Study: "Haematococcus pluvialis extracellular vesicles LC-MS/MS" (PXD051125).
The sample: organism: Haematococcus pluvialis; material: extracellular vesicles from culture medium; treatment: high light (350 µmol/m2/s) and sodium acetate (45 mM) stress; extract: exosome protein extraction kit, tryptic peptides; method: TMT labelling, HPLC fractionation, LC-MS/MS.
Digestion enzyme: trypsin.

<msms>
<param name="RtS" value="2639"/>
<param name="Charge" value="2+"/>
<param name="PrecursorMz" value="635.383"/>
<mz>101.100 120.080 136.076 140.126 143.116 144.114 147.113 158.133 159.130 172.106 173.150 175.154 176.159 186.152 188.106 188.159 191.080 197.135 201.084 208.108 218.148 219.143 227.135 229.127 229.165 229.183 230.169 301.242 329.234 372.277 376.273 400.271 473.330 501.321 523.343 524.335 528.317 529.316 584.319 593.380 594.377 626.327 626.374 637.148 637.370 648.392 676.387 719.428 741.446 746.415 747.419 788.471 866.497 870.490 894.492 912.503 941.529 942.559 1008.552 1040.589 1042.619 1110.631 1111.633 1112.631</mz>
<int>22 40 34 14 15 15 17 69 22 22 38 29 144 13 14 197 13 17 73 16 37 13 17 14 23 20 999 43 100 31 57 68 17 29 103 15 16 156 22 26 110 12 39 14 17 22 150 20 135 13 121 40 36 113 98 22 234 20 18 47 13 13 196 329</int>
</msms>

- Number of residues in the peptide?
  The peptide is 7 residues long.

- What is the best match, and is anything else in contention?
  * [TMT6plex]-VAEFAFK[TMT6plex] - almost certain, 99%

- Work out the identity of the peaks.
  imm(F) (120.080), tag ion (230.169), a1 (301.242), b1 (329.234), a2 (372.277), y1 (376.273), b2 (400.271), a3 (501.321), y2 (523.343), b3 (529.316), y3 (594.377), precursor-H2O++ (626.374), a4 (648.392), b4 (676.387), a5 (719.428), y4 (741.446), b5 (747.419), a6 (866.497), y5 (870.490), b6 (894.492), y6 (941.529)

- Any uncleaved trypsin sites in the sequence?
  None.